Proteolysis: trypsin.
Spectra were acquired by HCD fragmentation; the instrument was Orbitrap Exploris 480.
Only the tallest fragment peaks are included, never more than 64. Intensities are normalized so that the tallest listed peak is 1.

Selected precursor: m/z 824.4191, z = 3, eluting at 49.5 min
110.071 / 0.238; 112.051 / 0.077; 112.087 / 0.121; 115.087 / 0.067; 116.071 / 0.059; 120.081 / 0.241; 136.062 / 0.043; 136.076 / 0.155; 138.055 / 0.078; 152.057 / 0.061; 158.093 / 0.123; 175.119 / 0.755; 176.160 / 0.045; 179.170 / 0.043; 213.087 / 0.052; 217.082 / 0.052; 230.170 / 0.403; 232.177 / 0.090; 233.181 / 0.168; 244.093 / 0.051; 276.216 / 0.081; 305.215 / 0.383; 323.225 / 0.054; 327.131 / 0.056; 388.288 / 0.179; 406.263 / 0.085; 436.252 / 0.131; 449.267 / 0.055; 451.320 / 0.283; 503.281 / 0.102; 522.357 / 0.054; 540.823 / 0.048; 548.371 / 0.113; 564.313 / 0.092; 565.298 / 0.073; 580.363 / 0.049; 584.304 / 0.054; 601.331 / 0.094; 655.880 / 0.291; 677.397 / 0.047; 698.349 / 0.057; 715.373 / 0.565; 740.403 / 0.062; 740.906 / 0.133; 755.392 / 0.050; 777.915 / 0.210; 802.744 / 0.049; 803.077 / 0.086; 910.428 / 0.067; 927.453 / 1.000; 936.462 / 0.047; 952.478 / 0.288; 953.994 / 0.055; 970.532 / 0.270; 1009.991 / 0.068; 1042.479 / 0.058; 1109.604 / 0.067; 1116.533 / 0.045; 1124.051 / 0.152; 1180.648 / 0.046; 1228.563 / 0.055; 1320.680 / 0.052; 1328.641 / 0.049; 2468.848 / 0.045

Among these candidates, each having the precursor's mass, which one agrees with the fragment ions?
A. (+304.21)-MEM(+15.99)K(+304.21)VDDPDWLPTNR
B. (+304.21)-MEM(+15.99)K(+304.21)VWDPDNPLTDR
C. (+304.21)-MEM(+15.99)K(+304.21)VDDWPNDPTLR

Answer: B

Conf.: high
Matched peaks: immonium R-NH3 at 112.09; y1-NH3+ at 158.09; y1+ at 175.12; intact tag at 305.22; int PDN at 327.13; b1+ at 436.25; b4-NH3++ at 564.31; b2+ at 565.30; y5-NH3+ at 584.30; y5+ at 601.33; y6-NH3+ at 698.35; y6+ at 715.37; y8-NH3+ at 910.43; y8+ at 927.45; y13++ at 953.99; y14-NH3++ at 1009.99; y9+ at 1042.48; y10+ at 1228.56